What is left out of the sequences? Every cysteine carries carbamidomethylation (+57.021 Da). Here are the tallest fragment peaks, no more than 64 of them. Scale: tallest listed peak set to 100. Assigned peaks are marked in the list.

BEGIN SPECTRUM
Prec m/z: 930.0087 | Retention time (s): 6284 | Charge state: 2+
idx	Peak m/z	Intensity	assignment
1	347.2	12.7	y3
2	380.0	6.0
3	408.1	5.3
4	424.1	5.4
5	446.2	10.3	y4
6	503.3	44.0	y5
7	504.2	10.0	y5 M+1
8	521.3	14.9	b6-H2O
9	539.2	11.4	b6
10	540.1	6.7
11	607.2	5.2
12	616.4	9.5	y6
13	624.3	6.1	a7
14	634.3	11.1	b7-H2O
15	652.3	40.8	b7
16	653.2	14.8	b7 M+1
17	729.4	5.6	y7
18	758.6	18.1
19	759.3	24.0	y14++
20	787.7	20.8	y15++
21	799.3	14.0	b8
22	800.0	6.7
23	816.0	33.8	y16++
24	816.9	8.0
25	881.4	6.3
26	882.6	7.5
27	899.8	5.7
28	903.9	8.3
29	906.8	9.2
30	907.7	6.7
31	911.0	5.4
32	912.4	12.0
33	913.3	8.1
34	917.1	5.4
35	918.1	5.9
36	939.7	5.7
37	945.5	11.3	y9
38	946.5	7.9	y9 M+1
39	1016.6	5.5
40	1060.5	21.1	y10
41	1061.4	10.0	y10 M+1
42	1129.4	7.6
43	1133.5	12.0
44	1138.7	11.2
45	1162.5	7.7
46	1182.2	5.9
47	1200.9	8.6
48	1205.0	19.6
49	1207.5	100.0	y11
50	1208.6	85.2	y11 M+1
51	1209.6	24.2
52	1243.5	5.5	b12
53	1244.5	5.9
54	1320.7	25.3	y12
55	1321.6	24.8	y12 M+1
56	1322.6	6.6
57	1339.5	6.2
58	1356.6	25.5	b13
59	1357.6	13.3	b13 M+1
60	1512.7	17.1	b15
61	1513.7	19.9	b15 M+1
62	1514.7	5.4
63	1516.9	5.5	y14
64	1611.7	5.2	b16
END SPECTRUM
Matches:
1. DLGGPVIFDSELIGVVTK [99%]
Mods: none; Molecular formula: C85H139N19O27; Calculated mass: 1858.0088 Da; Precursor mass error: -3.2 ppm; Explained intensity: 71%; Bond coverage: 13 of 17; Measured neutral mass: 1858.003 Da

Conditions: Sample organism: Pieris rapae rapae. Conditions of this sample: health: wild-caught adult male. The protease here was trypsin. The peptide ions were fragmented by CID; the mass spectrometer was Orbitrap Fusion Lumos. MS2 resolution: low (0.5 m/z tolerance).